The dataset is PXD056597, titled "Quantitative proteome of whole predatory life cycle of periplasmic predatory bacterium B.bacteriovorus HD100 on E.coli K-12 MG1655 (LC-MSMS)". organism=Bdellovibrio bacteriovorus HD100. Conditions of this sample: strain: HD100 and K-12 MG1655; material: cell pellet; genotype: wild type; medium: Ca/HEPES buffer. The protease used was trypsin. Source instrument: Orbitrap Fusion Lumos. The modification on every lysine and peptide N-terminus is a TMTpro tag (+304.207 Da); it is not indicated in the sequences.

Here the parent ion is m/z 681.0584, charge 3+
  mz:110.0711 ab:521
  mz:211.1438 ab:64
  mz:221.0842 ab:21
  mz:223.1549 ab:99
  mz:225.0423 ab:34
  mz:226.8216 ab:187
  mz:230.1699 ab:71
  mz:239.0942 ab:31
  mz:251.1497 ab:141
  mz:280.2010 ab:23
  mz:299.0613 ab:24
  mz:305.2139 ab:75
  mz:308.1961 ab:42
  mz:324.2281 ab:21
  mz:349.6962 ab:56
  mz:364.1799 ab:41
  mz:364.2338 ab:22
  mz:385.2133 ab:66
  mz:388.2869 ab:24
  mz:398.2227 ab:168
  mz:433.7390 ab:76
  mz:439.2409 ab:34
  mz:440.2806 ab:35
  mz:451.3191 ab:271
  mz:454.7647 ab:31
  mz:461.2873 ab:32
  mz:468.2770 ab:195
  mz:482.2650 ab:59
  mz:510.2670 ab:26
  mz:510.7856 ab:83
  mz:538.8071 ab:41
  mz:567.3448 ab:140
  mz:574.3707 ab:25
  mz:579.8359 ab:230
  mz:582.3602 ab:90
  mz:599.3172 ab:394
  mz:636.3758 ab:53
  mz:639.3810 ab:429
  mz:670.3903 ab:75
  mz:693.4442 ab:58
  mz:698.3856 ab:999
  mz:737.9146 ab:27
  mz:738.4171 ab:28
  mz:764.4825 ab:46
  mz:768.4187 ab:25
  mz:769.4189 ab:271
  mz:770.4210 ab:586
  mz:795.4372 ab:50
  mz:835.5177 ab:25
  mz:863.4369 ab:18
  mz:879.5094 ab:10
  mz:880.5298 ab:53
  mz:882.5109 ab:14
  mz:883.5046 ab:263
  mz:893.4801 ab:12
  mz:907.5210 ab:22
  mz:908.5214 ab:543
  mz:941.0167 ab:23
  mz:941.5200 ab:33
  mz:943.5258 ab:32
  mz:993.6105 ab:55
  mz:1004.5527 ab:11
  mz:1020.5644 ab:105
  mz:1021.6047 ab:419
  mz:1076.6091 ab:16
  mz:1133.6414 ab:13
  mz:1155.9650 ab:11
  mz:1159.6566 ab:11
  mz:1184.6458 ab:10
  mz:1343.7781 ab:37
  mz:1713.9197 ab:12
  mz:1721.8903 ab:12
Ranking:
1) YMVPLIHLMGMK (0.99)
Formula: C82[13C]14H159N17[15N]4O20S3 | Theoretical neutral mass: 2040.1583 Da | Precursor mass error: -2.4 ppm | Intensity explained: 77% | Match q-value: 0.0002 | Source protein: 2-nitropropane dioxygenase (Bd2156, Q6ML62) | Residues: 267-278 | Organism: Bdellovibrio bacteriovorus
Ion assignments:
110.0711 immonium H
211.1438 internal-PL
223.1549 internal-IH-CO
251.1497 internal-IH
305.2139 tag ion
324.2281 internal-PLI
364.2338 internal-LIH
433.7390 y5-NH3^2+
440.2806 a1
451.3191 y1
461.2873 internal-PLIH
468.2770 b1
510.7856 y6^2+
574.3707 internal-PLIHL
579.8359 b7^2+
582.3602 y2
599.3172 b2
636.3758 b8^2+
639.3810 y3
670.3903 a3
698.3856 b3
770.4210 y4
795.4372 b4
880.5298 a5
883.5046 y5
908.5214 b5
993.6105 a6
1020.5644 y6
1021.6047 b6
1133.6414 y7
1343.7781 y9